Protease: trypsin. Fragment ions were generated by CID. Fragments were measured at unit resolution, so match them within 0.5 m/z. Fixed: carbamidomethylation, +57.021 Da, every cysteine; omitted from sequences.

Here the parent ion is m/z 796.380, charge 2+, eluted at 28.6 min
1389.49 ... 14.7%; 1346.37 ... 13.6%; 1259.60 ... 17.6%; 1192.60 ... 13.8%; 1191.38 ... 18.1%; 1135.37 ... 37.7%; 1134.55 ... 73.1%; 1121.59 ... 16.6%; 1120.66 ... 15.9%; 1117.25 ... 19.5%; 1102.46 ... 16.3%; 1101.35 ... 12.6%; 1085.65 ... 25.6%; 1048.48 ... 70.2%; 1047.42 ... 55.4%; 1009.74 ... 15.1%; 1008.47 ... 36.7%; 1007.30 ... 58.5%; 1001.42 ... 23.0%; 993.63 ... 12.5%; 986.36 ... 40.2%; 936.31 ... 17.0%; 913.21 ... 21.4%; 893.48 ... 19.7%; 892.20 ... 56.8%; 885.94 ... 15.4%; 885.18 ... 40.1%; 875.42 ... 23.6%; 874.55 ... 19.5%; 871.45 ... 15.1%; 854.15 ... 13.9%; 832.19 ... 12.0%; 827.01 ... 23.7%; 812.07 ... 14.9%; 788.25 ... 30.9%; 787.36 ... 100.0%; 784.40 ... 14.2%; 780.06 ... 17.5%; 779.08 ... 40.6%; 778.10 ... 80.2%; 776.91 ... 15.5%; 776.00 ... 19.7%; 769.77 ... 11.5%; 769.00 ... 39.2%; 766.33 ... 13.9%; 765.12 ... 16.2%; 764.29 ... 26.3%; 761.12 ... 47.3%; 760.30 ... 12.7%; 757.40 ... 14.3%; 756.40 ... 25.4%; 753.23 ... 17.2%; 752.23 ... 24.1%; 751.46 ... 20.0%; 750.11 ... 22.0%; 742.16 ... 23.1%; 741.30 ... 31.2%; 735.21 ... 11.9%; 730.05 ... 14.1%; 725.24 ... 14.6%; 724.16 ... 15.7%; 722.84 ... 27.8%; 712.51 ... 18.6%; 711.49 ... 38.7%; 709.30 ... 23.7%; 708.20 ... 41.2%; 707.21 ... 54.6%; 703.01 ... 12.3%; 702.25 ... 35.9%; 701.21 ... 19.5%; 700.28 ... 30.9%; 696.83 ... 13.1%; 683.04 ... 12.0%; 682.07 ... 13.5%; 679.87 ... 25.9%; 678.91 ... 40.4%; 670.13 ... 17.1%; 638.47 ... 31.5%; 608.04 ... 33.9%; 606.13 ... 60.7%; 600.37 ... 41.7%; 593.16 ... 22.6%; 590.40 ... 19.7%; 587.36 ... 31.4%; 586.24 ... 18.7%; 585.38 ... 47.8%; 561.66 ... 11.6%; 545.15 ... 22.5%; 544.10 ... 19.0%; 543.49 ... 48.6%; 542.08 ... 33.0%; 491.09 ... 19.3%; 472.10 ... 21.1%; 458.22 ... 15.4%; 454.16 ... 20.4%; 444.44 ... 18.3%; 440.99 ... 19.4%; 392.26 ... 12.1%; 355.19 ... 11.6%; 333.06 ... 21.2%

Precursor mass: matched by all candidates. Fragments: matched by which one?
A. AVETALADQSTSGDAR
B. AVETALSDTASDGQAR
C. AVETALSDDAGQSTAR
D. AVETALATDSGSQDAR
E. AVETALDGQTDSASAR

(E)

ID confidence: 99%
Fragment assignments:
- 787.36: prec-H2O 2+
- 606.13: y6
- 1007.30: y10
- 892.20: y9
- 707.21: y7
- 986.36: b10
- 885.18: b9
- 711.49: y14 2+
- 1008.47: y10 iso1
- 700.28: b7
- 333.06: y3
- 472.10: b5
- 454.16: b5-H2O
- 491.09: y5
- 1191.38: y12
- 1101.35: b11